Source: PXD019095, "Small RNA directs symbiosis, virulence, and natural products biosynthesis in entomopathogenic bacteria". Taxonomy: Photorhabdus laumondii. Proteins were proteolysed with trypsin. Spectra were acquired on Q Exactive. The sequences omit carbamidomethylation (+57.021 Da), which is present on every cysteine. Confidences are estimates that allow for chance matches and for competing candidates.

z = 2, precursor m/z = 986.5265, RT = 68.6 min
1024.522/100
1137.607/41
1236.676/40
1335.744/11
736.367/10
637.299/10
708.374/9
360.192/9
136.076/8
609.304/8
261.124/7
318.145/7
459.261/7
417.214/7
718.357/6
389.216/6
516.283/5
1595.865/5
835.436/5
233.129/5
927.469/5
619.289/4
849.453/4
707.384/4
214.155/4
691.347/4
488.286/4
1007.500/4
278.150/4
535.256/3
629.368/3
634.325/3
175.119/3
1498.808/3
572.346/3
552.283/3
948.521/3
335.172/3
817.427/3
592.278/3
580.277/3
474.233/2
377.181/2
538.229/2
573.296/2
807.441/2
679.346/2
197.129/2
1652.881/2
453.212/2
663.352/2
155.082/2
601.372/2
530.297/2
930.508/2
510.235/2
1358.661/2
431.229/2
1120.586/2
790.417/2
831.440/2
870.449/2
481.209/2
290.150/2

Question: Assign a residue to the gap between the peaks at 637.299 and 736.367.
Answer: Gap of 99.068 observed, consistent with residue mass 99.068 for valine (V).

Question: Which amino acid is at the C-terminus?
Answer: R (arginine).

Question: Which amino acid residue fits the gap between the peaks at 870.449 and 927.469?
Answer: For a gap of 57.020, the match is glycine (G), with residue mass 57.021.

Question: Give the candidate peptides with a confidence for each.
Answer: VGYGPYVVLPGYGNFTLR
Certainty: 90%
Alternatives: n/a

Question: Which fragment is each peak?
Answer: 1024.522 -> y9 | 1137.607 -> y10 | 1236.676 -> y11 | 1335.744 -> y12 | 736.367 -> b7 | 637.299 -> b6 | 708.374 -> a7 | 360.192 -> internal PYV | 136.076 -> imm Y | 609.304 -> a6 | 261.124 -> internal PY | 318.145 -> internal YGP | 459.261 -> internal PYVV | 417.214 -> internal GPYV | 718.357 -> b7-H2O | 1595.865 -> y14 | 835.436 -> b8 | 233.129 -> internal PY-CO | 927.469 -> y8 | 619.289 -> b6-H2O | 707.384 -> y6 | 1007.500 -> y9-NH3 | 175.119 -> y1 | 1498.808 -> y13 | 572.346 -> internal PYVVL | 948.521 -> b9 | 817.427 -> b8-H2O | 474.233 -> b5 | 377.181 -> b4 | 807.441 -> a8 | 1652.881 -> y15 | 155.082 -> internal GP | 930.508 -> b9-H2O | 431.229 -> internal LPGY | 1120.586 -> y10-NH3 | 870.449 -> y7 | 481.209 -> internal YGPY

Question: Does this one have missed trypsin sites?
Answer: No.

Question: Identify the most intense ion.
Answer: m/z 1024.522, ion y9, the last 9 residues (PGYGNFTLR), charge 1+.

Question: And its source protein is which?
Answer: Phospholipid-binding lipoprotein MlaA (mlaA, A0A6L9JR02), residues 143 to 160.